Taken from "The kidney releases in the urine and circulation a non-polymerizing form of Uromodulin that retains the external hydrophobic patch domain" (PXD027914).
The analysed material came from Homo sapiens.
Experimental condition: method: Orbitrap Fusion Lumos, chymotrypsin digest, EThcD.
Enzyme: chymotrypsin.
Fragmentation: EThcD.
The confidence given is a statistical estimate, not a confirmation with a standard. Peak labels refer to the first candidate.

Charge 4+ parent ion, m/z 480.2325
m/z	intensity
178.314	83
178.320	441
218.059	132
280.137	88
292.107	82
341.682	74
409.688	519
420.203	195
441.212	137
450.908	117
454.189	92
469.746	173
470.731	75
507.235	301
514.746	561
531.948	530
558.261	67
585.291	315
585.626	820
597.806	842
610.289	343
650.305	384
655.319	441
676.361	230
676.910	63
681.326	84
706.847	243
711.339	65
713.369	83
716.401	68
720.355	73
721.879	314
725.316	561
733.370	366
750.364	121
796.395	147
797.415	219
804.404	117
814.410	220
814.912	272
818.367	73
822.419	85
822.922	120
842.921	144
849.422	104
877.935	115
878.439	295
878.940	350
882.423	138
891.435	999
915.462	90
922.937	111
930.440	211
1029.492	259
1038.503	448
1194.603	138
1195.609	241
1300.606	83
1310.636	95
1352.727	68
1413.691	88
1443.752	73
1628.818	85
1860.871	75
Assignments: 822.419: y13²⁺, 1860.871: y15 +C[Carbamidomethyl]G, 454.189: z3 +KC[Carbamidomethyl]Y, 610.289: z4 +R, 725.316: z5 +D, 441.212: z6²⁺ +R, 514.746: z7²⁺ +F, 558.261: z8²⁺ +S, 650.305: z10²⁺ +SP, 706.847: z11²⁺ +L, 750.364: z12²⁺ +S, 814.410: z13²⁺ +K, 842.921: z14²⁺ +G, 922.937: z15²⁺ +C[Carbamidomethyl], 218.059: b2 +GC[Carbamidomethyl], 292.107: c3 +GC[Carbamidomethyl]G, 420.203: c4 +K, 507.235: c5 +S, 804.404: c8 +LSP, 891.435: c9 +S, 1038.503: c10 +F, 1194.603: c11 +R, 597.806: c11²⁺, 655.319: c12²⁺ +D, 733.370: c13²⁺ +R, 797.415: c14²⁺ +K, 531.948: c14³⁺, 585.291: c15³⁺ +C[Carbamidomethyl], 882.423: z6+H, 1029.492: z7+H, 1300.606: z10+H, 1413.691: z11+H, 1628.818: z13+H, 814.912: z13²⁺ 13C, 822.922: y13²⁺ 13C
Proposed sequence: GC[Carbamidomethyl]GKSLSPSFRDRKC[Carbamidomethyl]Y
Confidence in the match: confident, 99%
Precursor mass error: +1.2 ppm
Backbone bonds with an ion: 14 of 15
Source protein: CD5 antigen-like (CD5L, O43866)
Precursor neutral mass: 1916.901 Da
Order taken from the database: S7-P8